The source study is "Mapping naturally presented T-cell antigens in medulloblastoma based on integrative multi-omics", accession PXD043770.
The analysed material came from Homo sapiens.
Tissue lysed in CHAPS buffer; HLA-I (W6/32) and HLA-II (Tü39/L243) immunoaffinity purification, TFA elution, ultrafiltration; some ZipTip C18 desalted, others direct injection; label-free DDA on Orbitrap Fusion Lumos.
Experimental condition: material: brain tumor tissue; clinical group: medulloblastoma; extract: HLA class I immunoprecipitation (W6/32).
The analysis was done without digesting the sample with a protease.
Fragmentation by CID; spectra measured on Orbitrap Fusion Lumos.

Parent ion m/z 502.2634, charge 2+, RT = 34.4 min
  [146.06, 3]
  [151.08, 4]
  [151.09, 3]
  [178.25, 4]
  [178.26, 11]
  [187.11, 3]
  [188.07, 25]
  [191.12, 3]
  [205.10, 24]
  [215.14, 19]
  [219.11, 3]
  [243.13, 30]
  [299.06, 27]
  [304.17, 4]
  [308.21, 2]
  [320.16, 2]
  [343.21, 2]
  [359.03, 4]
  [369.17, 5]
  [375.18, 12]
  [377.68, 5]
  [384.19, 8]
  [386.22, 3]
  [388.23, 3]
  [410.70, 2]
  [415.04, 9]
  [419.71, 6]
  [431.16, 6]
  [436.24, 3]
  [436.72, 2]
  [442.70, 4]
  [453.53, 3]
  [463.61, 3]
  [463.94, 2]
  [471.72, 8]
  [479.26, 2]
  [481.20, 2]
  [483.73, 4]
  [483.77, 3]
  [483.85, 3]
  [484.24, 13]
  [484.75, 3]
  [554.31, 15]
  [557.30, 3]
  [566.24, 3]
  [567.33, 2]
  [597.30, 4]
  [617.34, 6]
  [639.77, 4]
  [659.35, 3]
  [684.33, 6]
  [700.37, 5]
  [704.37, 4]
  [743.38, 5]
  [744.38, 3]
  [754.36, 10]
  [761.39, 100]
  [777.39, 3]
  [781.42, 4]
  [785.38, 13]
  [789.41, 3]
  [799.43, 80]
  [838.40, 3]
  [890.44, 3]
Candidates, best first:
1. IEGSGKQVW | near certain, 99%
Modified residues: none
Chemical formula: C45H70N12O14
Intensity explained: 50%
Bond coverage: 6 of 8
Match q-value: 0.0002
From protein: Rho family-interacting cell polarization regulator 1 (RIPOR1, Q6ZS17)
Residues: 245-253
Neutral mass: 1002.512 Da
Identified fragments:
- 205.10: y1
- 215.14: a2
- 243.13: b2
- 304.17: y2
- 436.72: y8-18^2+
- 617.34: y5
- 700.37: b7
- 704.37: y6
- 743.38: y7-18
- 761.39: y7
- 781.42: b8-18
- 799.43: b8
- 890.44: y8